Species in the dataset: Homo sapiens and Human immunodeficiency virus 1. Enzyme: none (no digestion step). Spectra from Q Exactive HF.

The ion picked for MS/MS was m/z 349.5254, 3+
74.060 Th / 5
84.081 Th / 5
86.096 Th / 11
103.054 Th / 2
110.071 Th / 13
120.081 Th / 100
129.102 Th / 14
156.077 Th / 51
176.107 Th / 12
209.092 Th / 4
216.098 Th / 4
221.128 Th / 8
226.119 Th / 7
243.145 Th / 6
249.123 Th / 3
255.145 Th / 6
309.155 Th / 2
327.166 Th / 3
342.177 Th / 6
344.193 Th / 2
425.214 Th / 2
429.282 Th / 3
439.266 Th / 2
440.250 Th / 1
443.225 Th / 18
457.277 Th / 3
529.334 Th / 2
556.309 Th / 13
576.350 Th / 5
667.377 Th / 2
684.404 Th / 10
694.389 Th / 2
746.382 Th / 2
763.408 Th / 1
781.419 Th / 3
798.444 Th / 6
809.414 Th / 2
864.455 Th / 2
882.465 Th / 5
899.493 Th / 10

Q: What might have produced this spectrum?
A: FTNKITSVH
Conf.: 99%
Alternatives: none found

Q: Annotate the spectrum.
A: imm T at 74.060, imm K-NH3 at 84.081, imm L/I at 86.096, imm H at 110.071, imm F at 120.081, y1 at 156.077, int TN at 216.098, a2 at 221.128, int NK at 243.145, b2 at 249.123, y2 at 255.145, y3 at 342.177, b6-H2O^2 at 344.193, y4-H2O at 425.214, y4 at 443.225, int TNKI at 457.277, y5 at 556.309, y6-NH3 at 667.377, y6 at 684.404, y7-NH3 at 781.419, y7 at 798.444, y8-NH3 at 882.465, y8 at 899.493

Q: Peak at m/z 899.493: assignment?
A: It is y8 at m/z 899.493: the last 8 residues (TNKITSVH), charge 1+.

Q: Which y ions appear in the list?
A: y1, y2, y3, y4, y5, y6, y7 and y8.

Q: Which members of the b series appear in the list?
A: b2.